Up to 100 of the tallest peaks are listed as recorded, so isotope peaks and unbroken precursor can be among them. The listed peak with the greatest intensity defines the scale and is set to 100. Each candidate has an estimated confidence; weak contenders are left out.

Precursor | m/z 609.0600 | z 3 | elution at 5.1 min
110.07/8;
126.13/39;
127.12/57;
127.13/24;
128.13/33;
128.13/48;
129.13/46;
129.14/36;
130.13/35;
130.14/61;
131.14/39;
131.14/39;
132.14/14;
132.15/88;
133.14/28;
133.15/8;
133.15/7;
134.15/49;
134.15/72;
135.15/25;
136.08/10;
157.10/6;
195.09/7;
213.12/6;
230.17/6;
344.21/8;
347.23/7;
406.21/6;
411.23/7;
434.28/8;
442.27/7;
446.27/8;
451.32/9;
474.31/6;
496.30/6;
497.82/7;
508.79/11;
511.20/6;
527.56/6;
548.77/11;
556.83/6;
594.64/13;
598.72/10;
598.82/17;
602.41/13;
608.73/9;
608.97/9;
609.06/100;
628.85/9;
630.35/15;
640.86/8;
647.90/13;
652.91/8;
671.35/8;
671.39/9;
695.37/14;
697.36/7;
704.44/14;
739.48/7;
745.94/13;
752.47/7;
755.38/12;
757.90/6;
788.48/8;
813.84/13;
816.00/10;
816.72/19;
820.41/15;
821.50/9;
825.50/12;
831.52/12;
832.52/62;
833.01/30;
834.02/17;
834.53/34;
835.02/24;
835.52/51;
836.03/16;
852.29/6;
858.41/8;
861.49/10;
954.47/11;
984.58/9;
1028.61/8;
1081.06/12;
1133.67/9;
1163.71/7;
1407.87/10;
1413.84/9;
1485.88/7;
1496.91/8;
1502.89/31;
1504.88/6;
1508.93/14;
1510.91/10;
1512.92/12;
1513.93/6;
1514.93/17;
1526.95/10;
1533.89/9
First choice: [TMTpro]-LLAHVRPPVSK[TMTpro]
Confidence: fairly high
Molecular formula: C72[13C]14H147N19[15N]4O19
Calculated mass: 1824.1595 Da
Error: -0.7 ppm
Share of listed intensity explained: 47%
Bond coverage: 6 of 10
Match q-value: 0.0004
Species: Homo sapiens
Precursor neutral mass: 1824.158 Da
Ion assignments:
- 110.07: Imm-H
- 126.13: reporter
- 127.12: reporter
- 127.13: reporter
- 128.13: reporter
- 128.13: reporter
- 129.13: reporter
- 129.14: reporter
- 130.13: reporter
- 130.14: reporter
- 131.14: reporter
- 131.14: reporter
- 132.14: reporter
- 132.15: reporter
- 133.14: reporter
- 133.15: reporter
- 133.15: reporter
- 134.15: reporter
- 134.15: reporter
- 135.15: reporter
- 451.32: y1
- 497.82: b6^2
- 602.41: b3
- 647.90: y9^2
- 704.44: y10^2
- 739.48: b4
- 831.52: y5
- 1407.87: y10

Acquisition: Taxonomy: Homo sapiens. Sample details: run type: fraction series; material: spinal cord tissue; extract: high-pH reversed-phase peptide fraction; fraction: 49. The peptides result from digestion with trypsin. Instrument: Orbitrap Astral, HCD.